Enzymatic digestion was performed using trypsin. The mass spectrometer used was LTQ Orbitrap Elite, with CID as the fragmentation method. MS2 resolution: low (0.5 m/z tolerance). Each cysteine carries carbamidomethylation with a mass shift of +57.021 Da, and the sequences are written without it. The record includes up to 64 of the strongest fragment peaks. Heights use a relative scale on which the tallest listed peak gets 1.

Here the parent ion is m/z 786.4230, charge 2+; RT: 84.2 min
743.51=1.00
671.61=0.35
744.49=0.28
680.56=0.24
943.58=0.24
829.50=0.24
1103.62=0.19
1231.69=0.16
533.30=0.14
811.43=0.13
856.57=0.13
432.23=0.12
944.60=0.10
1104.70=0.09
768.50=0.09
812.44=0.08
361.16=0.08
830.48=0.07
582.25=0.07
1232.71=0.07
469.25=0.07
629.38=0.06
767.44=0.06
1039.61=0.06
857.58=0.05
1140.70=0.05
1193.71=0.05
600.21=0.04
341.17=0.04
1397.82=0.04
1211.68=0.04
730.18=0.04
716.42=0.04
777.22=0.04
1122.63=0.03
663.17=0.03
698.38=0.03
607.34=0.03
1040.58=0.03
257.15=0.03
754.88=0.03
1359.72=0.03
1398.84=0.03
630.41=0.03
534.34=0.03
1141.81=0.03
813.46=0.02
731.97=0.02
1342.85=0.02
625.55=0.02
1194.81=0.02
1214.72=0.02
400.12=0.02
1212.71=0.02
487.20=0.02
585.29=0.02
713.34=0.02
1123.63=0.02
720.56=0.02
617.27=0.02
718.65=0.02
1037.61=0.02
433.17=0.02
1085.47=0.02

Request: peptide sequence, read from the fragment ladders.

From precursor m/z 786.4230 and charge 2+, the neutral mass comes to 1570.831 Da.

Start at 19.018 (water plus a proton) and follow the y series from the C-terminus:
y2 361.16: +342.14 = tentatively R + W, order unknown
y3 432.23: +71.07 = A
y4 533.30: +101.07 = T
y6 743.51: +210.21 = tentatively L/I + P, order unknown
y7 856.57: +113.06 = L/I
y8 943.58: +87.01 = S
y9 1103.62: +160.04 = C(+57.02)
y10 1231.69: +128.07 = K/Q
y11 1359.72: +128.03 = K/Q
MH+ exceeds the last y ion by 212.12, corresponding to tentatively D + P, or L/I + V, order unknown

b series (read from the N-terminus; start 1.007, a proton):
b? 341.17: +340.16 = a gap, not read here
b? 469.25: +128.08 = K/Q
b? 716.42: +247.17 = tentatively C(+57.02) + S, order unknown
b? 829.50: +113.08 = L/I
b? 1039.61: +210.11 = tentatively L/I + P, order unknown
b? 1140.70: +101.09 = T
b? 1211.68: +70.98 = A
b? 1397.82: +186.14 = W
From the last b ion to the whole peptide (MH+, less water): 156.01 = R

Combined: {212.12}(K/Q)(K/Q)CSL{210.11}TAWR. These steps give only the mass of each gap. Any L could be I.

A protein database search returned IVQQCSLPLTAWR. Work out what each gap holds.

- IV: calculated 212.152, observed 212.12
- PL: calculated 210.137, observed 210.11
Total: 1570.829 Da calculated, 1570.831 Da from the precursor.

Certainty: 0.99
Identified fragments: b3 (341.17); y2 (361.16); y3 (432.23); y3 M+1 (433.17); b4 (469.25); y4 (533.30); y4 M+1 (534.34); y11-H2O(2+) (671.61); y11(2+) (680.56); b6-H2O (698.38); b6 (716.42); y6 (743.51); y6 M+1 (744.49); b7-H2O (811.43); b7 (829.50); b7 M+1 (830.48); y7 (856.57); y7 M+1 (857.58); y8 (943.58); y8 M+1 (944.60); b9 (1039.61); b9 M+1 (1040.58); y9 (1103.62); y9 M+1 (1104.70); b10-H2O (1122.63); b10 (1140.70); b10 M+1 (1141.81); b11-H2O (1193.71); b11 (1211.68); b11 M+1 (1212.71); y10-NH3 (1214.72); y10 (1231.69); y10 M+1 (1232.71); y11 (1359.72); b12 (1397.82); b12 M+1 (1398.84)